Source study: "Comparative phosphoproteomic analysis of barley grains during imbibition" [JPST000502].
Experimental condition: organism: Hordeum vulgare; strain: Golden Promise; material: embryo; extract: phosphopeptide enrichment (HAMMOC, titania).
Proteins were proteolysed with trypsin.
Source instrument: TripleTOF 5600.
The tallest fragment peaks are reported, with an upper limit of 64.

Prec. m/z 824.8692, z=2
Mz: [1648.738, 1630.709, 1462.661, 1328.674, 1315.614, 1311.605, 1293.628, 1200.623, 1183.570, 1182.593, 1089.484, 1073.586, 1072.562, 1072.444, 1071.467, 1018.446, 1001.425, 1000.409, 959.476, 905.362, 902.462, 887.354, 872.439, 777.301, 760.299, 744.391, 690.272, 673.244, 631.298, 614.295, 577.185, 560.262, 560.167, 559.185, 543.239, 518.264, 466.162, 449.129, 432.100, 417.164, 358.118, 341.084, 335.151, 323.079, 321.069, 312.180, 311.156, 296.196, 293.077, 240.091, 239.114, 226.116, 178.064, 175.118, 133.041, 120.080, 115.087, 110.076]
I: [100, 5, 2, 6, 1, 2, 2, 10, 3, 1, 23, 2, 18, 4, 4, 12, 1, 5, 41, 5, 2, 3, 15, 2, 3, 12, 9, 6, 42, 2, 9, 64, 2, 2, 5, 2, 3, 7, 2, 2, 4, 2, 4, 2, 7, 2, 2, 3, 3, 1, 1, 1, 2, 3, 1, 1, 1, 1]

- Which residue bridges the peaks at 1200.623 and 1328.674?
  Gap of 128.051 observed, consistent with residue mass 128.059 for glutamine (Q).

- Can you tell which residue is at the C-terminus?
  The residue is arginine (R).

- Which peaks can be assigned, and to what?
  y1 at 175.118; y2 at 335.151; y4 at 560.262; y5 at 631.298; y6 at 744.391; y7 at 872.439; y8 at 959.476; y9 at 1072.562; y10 at 1200.623; y11 at 1328.674; b2 at 321.069; b3 at 449.129; b4 at 577.185; b5 at 690.272; b6 at 777.301; b7 at 905.362; b8 at 1018.446; b9 at 1089.484; y4-NH3 at 543.239; y10-H2O at 1182.593; b3-NH3 at 432.100; b4-H2O at 559.185; b4-NH3 at 560.167; b5-NH3 at 673.244; b7-H2O at 887.354; b8-NH3 at 1001.425; b9-H2O at 1071.467; b9-NH3 at 1072.444; a1 at 133.041; a2 at 293.077; parent at 1648.738

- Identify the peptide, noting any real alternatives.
  #1 C[Carbamidomethyl]C[Carbamidomethyl]QQLSQIAPQC[Carbamidomethyl]R (almost certain, 99%)

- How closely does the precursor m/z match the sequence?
  Error -2.5 ppm vs. calculated m/z 824.8713.

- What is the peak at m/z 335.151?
  At m/z 335.151: y2, corresponding to the last 2 residues (CR), charge 1+.

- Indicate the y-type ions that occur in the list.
  y1, y2, y4, y5, y6, y7, y8, y9, y10 and y11.